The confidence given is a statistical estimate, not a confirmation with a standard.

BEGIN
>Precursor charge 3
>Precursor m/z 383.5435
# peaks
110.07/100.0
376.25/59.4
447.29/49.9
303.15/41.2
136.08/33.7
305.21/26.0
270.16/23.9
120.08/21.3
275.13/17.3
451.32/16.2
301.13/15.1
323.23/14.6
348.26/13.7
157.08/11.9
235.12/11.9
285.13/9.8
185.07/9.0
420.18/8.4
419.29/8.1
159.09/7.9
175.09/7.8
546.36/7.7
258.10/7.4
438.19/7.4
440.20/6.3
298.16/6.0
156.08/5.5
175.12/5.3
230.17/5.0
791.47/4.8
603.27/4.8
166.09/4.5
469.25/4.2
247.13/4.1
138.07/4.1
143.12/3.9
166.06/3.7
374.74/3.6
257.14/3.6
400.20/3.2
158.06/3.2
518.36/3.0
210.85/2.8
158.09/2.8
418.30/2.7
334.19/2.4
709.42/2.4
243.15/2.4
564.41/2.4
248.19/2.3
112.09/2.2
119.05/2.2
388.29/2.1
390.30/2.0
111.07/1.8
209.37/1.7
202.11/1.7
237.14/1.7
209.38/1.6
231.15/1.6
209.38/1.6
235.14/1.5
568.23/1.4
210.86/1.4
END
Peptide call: [TMTpro]-AAVYHHF
Est. probability: 0.99
Modifications: a TMTpro tag on the N-terminus; Formula: C49[13C]7H78N12[15N]2O12; Precursor error: -1.1 ppm; Matched intensity: 67%; Bonds covered: 6 of 6; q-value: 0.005; Taxon: Homo sapiens; Order not shown by the fragments: none
Assigned peaks: Imm-H = 110.07, Imm-F = 120.08, Imm-Y = 136.08, y1+ = 166.09, internal-HH-CO = 247.13, internal-HH = 275.13, y2-H2O+ = 285.13, internal-YH = 301.13, y2+ = 303.15, intact tag = 305.21, a1+ = 348.26, b1+ = 376.25, internal-VYH = 400.20, a2+ = 419.29, internal-YHH = 438.19, y3+ = 440.20, b2+ = 447.29, a3+ = 518.36, b3+ = 546.36, y4+ = 603.27, b4+ = 709.42

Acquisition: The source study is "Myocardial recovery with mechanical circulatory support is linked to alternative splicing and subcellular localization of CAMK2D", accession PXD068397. The biological source of the sample is Homo sapiens. Proteins were cut into peptides with trypsin. MS/MS acquired on Q Exactive HF-X. Where isotope peaks gave a fragment's charge, it was converted to its singly charged m/z.